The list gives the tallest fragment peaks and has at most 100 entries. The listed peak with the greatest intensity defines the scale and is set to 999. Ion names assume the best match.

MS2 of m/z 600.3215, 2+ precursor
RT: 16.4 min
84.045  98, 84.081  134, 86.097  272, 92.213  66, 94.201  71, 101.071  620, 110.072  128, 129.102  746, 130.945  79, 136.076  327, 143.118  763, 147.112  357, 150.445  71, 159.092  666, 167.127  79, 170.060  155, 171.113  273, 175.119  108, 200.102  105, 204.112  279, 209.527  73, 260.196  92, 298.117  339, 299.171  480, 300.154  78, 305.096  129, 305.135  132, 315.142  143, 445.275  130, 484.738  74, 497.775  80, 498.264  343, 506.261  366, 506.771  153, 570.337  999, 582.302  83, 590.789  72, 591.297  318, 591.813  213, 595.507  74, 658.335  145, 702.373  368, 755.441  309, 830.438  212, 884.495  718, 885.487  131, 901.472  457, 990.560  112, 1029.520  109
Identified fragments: y1 = 147.112, y2 = 260.196, y4 = 445.275, y6 = 702.373, y7 = 830.438, y8 = 901.472, y9 = 1029.520, b2 = 171.113, b3 = 299.171, b5 = 498.264, y1-18 = 129.102, y9-18^2 = 506.261, a2 = 143.118, parent-17^2 = 591.813, imm(E-18) = 84.045, imm(K-17) = 84.081, imm(L/I) = 86.097, imm(Q) = 101.071
Assignment: GIQAQEQGQLK
Chance of being right: 99%
Modified residues: none
Molecular formula: C50H86N16O18
Theoretical neutral mass: 1198.6306 Da
Precursor error: -1.8 ppm
Share of listed intensity explained: 49%
Bond coverage: 7 of 10
Organism: Psylliodes chrysocephalus
Measured neutral mass: 1198.628 Da
Termini: one end was not made by the enzyme

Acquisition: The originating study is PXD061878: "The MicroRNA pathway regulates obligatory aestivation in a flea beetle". Taxon: Psylliodes chrysocephalus. Recorded for this sample: material: whole body, adult females (pool of 4). Proteins were subjected to digestion with trypsin. The peptide ions were fragmented by HCD; the mass spectrometer was Q Exactive.